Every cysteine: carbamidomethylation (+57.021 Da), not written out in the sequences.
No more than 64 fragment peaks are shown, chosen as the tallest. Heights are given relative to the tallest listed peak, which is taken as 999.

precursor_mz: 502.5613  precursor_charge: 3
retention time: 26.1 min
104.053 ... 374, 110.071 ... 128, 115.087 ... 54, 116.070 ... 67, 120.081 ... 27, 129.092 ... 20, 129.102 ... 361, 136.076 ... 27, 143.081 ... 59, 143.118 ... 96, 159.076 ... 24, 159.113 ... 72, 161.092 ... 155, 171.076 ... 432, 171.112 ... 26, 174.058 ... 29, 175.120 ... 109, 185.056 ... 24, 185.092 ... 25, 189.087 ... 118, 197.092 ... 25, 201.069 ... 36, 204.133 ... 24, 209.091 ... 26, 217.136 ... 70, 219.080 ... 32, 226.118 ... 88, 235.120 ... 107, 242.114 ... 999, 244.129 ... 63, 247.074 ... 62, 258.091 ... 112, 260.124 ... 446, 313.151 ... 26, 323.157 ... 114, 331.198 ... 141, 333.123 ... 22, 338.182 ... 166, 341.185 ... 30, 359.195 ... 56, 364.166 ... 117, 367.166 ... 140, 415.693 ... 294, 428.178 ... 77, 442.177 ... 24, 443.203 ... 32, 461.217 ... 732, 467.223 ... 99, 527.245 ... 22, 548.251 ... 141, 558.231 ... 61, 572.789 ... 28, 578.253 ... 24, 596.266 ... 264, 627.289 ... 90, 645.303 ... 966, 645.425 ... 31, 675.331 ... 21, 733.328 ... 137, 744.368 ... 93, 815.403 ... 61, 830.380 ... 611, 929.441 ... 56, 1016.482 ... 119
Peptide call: MDDKSVPHEEYR
Posterior probability: 0.99
Theoretical neutral mass: 1504.6616 Da
Precursor mass error: +0.3 ppm
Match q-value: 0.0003
Species: Homo sapiens
Residues whose order the peaks leave open: M1-D2
Identified fragments: {"175.120": "y1+", "338.182": "y2+", "467.223": "y3+", "596.266": "y4+", "733.328": "y5+", "367.166": "y5++", "830.380": "y6+", "415.693": "y6++", "929.441": "y7+", "1016.482": "y8+", "572.789": "y9++", "247.074": "b2+", "578.253": "y4-H2O+", "219.080": "a2+", "104.053": "imm. M", "110.071": "imm. H", "136.076": "imm. Y"}
Likely also present: TSAVPSPCGK (2+), giving b2+ 189.087, y2+ 204.133, b3+ 260.124, b4+ 359.195, y3+ 364.166, y4+ 461.217, y5+ 548.251, y6+ 645.303, y7+ 744.368, y8+ 815.403

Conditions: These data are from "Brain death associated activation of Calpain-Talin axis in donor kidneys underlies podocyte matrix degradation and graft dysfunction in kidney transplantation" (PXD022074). Organism: Homo sapiens. Conditions of this sample: run type: fraction series; material: kidney cortex biopsy, pooled; fraction: gel slice 11. Cleaved with trypsin. Measurements were performed with Q Exactive HF as the instrument.